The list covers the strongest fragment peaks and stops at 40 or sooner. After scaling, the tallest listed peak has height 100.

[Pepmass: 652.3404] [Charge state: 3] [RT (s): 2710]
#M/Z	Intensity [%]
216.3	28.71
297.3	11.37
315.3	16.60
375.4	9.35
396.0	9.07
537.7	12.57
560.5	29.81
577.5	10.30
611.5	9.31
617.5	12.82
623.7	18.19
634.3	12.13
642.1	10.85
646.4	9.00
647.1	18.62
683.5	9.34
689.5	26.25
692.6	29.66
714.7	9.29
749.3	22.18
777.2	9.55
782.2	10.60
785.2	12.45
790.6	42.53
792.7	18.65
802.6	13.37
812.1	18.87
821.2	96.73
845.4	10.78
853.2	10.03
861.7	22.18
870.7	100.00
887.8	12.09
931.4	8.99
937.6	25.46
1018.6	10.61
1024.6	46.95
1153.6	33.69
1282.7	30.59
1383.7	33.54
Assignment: SKVGSLTEESFTEGKISR (99%)
Mods: none; Calculated monoisotopic mass: 1954.0007 Da; Precursor error: -0.7 ppm; Intensity explained: 86%; Bonds covered: 14 of 17; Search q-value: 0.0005; Source protein: PDZ domain-containing protein GIPC2 (GIPC2, A0ABM5G8F5); Taxon: Pogona vitticeps; Order taken from the database: G14-K15, I16-R18
Fragment ions:
ion	m/z
y3+ +ISR	375.4
y5+ +GK	560.5
y6+ +E	689.5
y7+ +T	790.6
y7++	396.0
y8+ +F	937.6
y9+ +S	1024.6
y10+ +E	1153.6
y10++	577.5
y11+ +E	1282.7
y11++	642.1
y12+ +T	1383.7
y12++	692.6
y13++ +L	749.3
y14++ +S	792.7
y15++ +G	821.2
y16++ +V	870.7
y17+++ +K	623.7
b2+ +SK	216.3
b3+ +V	315.3
b8+	802.6
b9+ +E	931.4
b10+ +S	1018.6
b12++ +FT	634.3
y12-H2O++	683.5
y15-H2O++	812.1
y16-H2O++	861.7
b3-H2O+	297.3
b15-H2O++	782.2

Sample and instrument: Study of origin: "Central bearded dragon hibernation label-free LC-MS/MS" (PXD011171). The biological material was derived from Pogona vitticeps. Proteins were digested with trypsin. Note that the instrument was Orbitrap Fusion Lumos. Low-resolution MS/MS; allow 0.5 m/z on fragment masses.